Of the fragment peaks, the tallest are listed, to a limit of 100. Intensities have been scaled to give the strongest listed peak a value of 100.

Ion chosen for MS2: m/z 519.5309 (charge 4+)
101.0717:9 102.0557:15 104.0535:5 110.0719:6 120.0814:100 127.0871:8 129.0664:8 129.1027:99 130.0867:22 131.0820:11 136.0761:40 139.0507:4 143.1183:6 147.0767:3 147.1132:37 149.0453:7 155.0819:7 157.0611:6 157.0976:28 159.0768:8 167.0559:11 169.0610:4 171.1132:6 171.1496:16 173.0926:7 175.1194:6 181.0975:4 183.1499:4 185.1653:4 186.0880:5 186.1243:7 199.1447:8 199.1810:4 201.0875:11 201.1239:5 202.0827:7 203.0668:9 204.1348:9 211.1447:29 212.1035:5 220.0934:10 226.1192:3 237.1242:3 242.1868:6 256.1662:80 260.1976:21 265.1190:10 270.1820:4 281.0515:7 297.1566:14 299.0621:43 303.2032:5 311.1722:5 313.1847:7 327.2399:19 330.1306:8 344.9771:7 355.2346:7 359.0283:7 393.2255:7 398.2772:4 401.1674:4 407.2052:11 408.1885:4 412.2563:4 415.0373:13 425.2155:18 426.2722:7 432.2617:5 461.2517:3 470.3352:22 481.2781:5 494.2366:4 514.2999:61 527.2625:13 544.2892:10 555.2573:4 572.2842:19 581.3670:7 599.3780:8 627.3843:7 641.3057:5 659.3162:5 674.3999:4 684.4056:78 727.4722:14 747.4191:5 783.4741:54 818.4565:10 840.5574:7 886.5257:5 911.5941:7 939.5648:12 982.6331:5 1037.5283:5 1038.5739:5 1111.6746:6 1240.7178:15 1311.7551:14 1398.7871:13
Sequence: EGKQFSSAEEAALKEPIIK (0.99)
Molecular formula: C92H151N23O31; Mass error: -0.1 ppm; Bonds covered: 12 of 18; Protein match: Methylcrotonoyl-CoA carboxylase beta chain, mitochondrial (Mccc2, Q3ULD5); Position in protein: 493-511; Protein's organism: Mus musculus; Precursor neutral mass: 2074.094 Da; Order not shown by the fragments: E1-S6, P16-I17
Peak annotations:
147.1132 → y1
260.1976 → y2
470.3352 → y4
599.3780 → y5
727.4722 → y6
840.5574 → y7
911.5941 → y8
982.6331 → y9
1111.6746 → y10
1240.7178 → y11
1311.7551 → y12
1398.7871 → y13
129.1027 → y1-H2O
130.0867 → y1-NH3
242.1868 → y2-H2O
581.3670 → y5-H2O
355.2346 → y6-H2O(2+)
169.0610 → b2-H2O
297.1566 → b3-H2O
425.2155 → b4-H2O
572.2842 → b5-H2O
659.3162 → b6-H2O
102.0557 → a1
159.0768 → a2
256.1662 → AAL internal
330.1306 → AEE internal
401.1674 → AEEA internal
461.2517 → GKQF internal
101.0717 → Imm-Q
120.0814 → Imm-F

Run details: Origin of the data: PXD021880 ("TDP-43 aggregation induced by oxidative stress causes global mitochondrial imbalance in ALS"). Derived from Mus musculus. Protein cleavage by trypsin. Spectra were acquired on Q Exactive HF. Fragment peaks have been charge-reduced to 1+ wherever their charge could be determined.